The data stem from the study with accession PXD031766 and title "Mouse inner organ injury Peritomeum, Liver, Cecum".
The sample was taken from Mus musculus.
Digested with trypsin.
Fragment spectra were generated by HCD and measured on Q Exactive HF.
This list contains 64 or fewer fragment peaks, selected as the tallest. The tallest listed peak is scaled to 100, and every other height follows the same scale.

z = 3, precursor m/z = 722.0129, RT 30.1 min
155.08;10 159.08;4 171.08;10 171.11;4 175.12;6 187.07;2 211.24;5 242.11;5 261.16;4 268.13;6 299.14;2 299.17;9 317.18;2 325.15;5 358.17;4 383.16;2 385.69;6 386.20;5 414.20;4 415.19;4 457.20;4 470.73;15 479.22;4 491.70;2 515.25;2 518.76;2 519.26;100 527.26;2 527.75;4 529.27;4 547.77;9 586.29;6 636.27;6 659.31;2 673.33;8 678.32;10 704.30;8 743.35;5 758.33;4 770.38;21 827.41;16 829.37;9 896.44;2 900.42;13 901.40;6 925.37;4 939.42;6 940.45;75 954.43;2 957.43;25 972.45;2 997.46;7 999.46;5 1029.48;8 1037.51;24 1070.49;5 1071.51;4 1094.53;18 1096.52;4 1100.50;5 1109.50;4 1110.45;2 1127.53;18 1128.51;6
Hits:
  GLP(ox)GKDGETGAAGPP(ox)GPSGPAGER (25%)
What each peak is: 519.26 = y11^2, 940.45 = y10, 1037.51 = y11, 770.38 = b8, 1127.53 = b13, 1094.53 = y12, 827.41 = y9, 470.73 = y10^2, 171.08 = int(P(ox)G), 155.08 = int(GP), 547.77 = y12^2, 299.17 = int(P(ox)GK), 673.33 = y7, 997.46 = y22^2, 385.69 = b8^2, 175.12 = y1, 268.13 = int(GPP(ox)), 586.29 = y6, 242.11 = int(GPS), 325.15 = int(GPP(ox)G), 358.17 = int(GKDG), 171.11 = b2, 414.20 = y9^2, 159.08 = int(TG), 529.27 = y5, 415.19 = y4-NH3, 187.07 = int(GE), 299.14 = int(GPSG)